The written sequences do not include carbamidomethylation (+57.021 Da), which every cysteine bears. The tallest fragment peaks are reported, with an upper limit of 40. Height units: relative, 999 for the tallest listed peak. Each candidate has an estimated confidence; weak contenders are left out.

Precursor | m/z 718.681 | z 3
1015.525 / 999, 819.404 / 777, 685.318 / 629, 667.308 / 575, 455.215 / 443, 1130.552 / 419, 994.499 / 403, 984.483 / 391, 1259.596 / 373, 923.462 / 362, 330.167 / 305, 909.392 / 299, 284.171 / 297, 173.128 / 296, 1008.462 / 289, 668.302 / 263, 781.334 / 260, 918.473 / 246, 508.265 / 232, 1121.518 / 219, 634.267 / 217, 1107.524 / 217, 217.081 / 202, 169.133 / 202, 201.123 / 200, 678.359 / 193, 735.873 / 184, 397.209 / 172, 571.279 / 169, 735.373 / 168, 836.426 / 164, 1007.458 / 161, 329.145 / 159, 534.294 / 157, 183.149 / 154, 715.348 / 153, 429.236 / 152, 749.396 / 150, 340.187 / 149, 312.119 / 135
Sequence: QAEIENPLEDPVTGDYVHK - 99%
Modifications: none
Chemical formula: C94H144N24O34
Intensity explained: 58%
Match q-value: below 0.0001
Protein's organism: Homo sapiens
Neutral mass: 2153.021 Da
Order taken from the database: Q1-E3, I4-E5, P7-L8, T13-V17, H18-K19
Fragment annotation: 173.128: internal VT-CO; 201.123: internal VT; 284.171: y2; 312.119: b3-NH3; 329.145: b3; 340.187: internal PLE; 455.215: internal PLED; 508.265: y9²⁺; 571.279: b5; 667.308: b6-H2O; 685.318: b6; 735.373: y13²⁺; 735.873: y13²⁺ M+1; 819.404: y7; 918.473: y8; 1015.525: y9; 1121.518: b10-H2O; 1130.552: y10; 1259.596: y11

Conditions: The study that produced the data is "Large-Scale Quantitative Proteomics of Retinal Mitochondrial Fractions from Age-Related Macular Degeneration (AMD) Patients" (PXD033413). Organism of origin: Homo sapiens. Conditions of this sample: material: retinal pigment epithelium, organelle-enriched fraction; clinical group: early AMD (Minnesota Grading System stage 2). The proteins were cleaved with trypsin. Run on Orbitrap Fusion Lumos.